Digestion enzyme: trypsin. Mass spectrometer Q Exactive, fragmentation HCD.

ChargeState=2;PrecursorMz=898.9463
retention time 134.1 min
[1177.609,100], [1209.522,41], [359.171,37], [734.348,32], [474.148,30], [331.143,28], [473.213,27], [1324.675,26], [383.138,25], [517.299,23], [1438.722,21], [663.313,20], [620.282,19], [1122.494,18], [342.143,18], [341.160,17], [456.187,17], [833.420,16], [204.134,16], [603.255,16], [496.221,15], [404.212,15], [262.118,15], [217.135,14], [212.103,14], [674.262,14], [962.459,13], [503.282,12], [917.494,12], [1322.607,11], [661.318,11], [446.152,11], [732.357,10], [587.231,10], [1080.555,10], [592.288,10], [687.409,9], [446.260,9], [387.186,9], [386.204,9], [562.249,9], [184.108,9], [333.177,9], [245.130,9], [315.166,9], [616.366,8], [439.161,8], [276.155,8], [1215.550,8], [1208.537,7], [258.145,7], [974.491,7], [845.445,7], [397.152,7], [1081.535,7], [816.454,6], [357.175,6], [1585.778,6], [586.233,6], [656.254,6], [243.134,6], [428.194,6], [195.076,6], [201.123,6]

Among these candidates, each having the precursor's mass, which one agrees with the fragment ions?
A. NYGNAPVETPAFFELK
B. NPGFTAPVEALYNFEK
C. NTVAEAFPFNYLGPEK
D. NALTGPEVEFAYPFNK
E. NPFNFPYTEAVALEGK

Choice E (NPFNFPYTEAVALEGK). b and y ions matched in the spectrum: 1 for A, 3 for B, 3 for C, 0 for D and 16 for E.

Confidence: 0.99
Fragment assignments: 204.134 -> y2; 333.177 -> y3; 446.260 -> y4; 517.299 -> y5; 616.366 -> y6; 687.409 -> y7; 917.494 -> y9; 1080.555 -> y10; 1177.609 -> y11; 1324.675 -> y12; 1438.722 -> y13; 1585.778 -> y14; 212.103 -> b2; 359.171 -> b3; 473.213 -> b4; 620.282 -> b5; 315.166 -> y3-H2O; 195.076 -> b2-NH3; 341.160 -> b3-H2O; 342.143 -> b3-NH3; 456.187 -> b4-NH3; 603.255 -> b5-NH3; 184.108 -> a2; 592.288 -> a5; 217.135 -> int(PF-CO); 243.134 -> int(LE); 245.130 -> int(PF); 262.118 -> int(FN); 562.249 -> int(PYTEA); 661.318 -> int(PYTEAV)